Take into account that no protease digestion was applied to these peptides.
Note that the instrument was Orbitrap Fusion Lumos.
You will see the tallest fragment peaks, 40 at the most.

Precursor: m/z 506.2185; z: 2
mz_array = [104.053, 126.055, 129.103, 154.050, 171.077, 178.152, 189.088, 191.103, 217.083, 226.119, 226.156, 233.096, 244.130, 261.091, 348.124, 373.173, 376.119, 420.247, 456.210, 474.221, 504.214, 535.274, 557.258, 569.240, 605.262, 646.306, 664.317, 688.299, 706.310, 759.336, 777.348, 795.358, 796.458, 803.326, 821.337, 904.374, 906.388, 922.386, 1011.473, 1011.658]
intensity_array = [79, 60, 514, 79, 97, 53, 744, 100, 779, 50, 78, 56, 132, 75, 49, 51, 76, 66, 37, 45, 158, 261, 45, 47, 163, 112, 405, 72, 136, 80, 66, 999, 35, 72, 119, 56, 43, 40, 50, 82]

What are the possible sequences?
{"SEMEDKTTA": "99%"}

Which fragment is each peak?
  795.36 y7
  217.08 b2
  189.09 a2
  664.32 y6
  535.27 y5
  504.21 int. MEDK
  244.13 int. DK
  821.34 b7
  646.31 y6-H2O
  191.10 y2
  104.05 immonium M
  376.12 int. MED
  261.09 int. EM
  803.33 b7-H2O
  777.35 y7-H2O
  420.25 y4
  233.10 int. EM-CO
  904.37 b8-H2O
  373.17 int. EDK
  348.12 b3
  474.22 int. EDKT
  906.39 y8-H2O
  922.39 b8